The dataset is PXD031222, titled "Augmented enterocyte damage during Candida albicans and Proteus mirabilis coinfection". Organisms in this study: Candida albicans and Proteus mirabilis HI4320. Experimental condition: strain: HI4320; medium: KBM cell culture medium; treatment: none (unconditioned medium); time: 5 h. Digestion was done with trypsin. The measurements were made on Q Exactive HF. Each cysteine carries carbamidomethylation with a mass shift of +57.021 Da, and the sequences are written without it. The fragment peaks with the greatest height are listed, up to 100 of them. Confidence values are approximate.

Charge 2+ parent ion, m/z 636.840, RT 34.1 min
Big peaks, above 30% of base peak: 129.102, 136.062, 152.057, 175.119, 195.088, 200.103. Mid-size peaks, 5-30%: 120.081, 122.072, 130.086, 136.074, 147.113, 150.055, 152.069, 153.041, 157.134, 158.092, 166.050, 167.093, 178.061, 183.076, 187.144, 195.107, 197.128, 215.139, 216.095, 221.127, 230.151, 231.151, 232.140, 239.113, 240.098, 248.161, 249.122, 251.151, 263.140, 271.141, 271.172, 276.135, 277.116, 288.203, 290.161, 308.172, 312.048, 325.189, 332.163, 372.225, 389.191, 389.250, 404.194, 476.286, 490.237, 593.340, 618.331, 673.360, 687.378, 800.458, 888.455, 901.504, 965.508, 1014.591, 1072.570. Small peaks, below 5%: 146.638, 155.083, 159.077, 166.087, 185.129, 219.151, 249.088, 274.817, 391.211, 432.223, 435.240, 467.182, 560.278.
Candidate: GHLTLQM(ox)STLR
Match probability: 0.99
Mods: oxidation on M7; Elemental formula: C53H93N17O17S; Bond coverage: 6 of 10; Source protein: Phenylalanine--tRNA ligase alpha subunit (pheS, B4ETL0); Precursor neutral mass: 1271.665 Da; Order taken from the database: G1-H2, T4-M7
Matched peaks: y1-NH3 = 158.092; a2 = 167.093; y1 = 175.119; b2 = 195.088; y2 = 288.203; b3-H2O = 290.161; b3 = 308.172; y3-NH3 = 372.225; y3 = 389.250; b4-H2O = 391.211; y4 = 476.286; internal TLQM(ox) = 490.237; y6-CH4SO = 687.378; y7-CH4SO = 800.458; y8 = 965.508; y9-CH4SO = 1014.591